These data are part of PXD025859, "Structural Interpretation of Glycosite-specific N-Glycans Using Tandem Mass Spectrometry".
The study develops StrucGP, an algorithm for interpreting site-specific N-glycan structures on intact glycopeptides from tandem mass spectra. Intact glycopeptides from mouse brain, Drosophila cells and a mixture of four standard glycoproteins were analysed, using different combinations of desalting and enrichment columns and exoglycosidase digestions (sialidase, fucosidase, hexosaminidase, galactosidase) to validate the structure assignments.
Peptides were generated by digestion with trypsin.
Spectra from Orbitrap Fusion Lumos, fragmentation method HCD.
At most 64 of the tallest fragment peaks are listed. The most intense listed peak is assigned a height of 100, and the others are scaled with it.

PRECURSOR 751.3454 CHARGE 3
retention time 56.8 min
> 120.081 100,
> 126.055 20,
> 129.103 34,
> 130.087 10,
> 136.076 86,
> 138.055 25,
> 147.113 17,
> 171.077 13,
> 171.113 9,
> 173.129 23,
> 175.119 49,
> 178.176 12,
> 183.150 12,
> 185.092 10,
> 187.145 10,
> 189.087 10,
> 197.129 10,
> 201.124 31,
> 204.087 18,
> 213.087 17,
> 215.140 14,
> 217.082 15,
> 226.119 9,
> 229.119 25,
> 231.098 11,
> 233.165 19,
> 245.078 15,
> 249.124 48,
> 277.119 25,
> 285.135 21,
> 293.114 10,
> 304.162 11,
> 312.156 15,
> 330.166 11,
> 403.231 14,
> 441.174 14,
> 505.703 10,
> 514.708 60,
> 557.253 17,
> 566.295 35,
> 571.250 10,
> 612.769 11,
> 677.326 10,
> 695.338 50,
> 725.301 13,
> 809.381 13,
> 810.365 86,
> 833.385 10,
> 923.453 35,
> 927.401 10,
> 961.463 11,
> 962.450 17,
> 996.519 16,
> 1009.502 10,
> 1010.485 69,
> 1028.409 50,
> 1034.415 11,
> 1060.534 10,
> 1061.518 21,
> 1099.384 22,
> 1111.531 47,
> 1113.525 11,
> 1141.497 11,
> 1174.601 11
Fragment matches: Imm-F (120.081); Imm-Y (136.076); ST-H2O internal (171.077); SL-CO internal (173.129); y1 (175.119); IT-CO internal (187.145); ST internal (189.087); IT-H2O internal (197.129); SL internal (201.124); IT internal (215.140); Q[Deamidated]S internal (217.082); DI internal (229.119); DQ[Deamidated] internal (245.078); a2 (249.124); b2 (277.119); Q[Deamidated]Y internal (293.114); y2 (304.162); TDI-H2O internal (312.156); TDI internal (330.166); y3 (403.231); Q[Deamidated]SSH internal (441.174); b9-H2O++ (505.703); b9++ (514.708); y4 (566.295); b10++ (571.250); b11-H2O++ (612.769); y5-H2O (677.326); y5 (695.338); b6 (725.301); y6 (810.365); y7 (923.453); y8 (1010.485); b9 (1028.409); y9 (1111.531); b10 (1141.497)
Putative IDs:
  FQ[Deamidated]SSHHSTDITSLDQ[Deamidated]YVER, very high
Formula: C96H142N26O37
Theoretical neutral mass: 2251.0029 Da
Error: +5.1 ppm
Explained intensity: 71%
Cleavages seen: 12 of 18
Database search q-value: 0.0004
Protein: Endoplasmin (Hsp90b1, P08113)
Position in protein: 512-530
Organism: Mus musculus
Observed mass: 2251.014 Da